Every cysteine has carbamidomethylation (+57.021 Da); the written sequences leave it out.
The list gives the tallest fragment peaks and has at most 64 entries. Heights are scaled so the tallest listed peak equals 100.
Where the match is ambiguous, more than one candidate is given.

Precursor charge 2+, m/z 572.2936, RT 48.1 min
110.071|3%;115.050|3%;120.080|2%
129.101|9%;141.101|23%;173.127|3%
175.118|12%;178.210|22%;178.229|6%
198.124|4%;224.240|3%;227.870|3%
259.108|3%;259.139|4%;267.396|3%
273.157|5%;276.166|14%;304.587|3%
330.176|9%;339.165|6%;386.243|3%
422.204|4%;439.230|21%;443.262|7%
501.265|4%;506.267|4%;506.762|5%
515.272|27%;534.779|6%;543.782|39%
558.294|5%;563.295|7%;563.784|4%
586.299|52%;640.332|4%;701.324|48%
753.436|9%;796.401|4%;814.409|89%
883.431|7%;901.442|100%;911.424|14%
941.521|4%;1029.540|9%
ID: K(gg)SLDFYTR (confidence 0.99)
Mods: a diglycine remnant of ubiquitin on K1; Molecular formula: C51H78N14O16; Precursor error: +0.5 ppm; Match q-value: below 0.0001; Taxon: Homo sapiens; Order taken from the database: none
Assigned peaks:
immonium F	120.080
y1	175.118
y2-NH3	259.139
y2	276.166
b2	330.176
y3-NH3	422.204
y3	439.230
b3	443.262
b4	558.294
parent-H2O²⁺	563.295
parent-NH3²⁺	563.784
y4	586.299
y5	701.324
y6-H2O	796.401
y6	814.409
y7-H2O	883.431
y7	901.442

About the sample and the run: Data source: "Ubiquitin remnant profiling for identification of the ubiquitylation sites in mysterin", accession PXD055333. Organism: Homo sapiens. Digestion: trypsin. MS/MS on Orbitrap Fusion Lumos, fragmentation by HCD.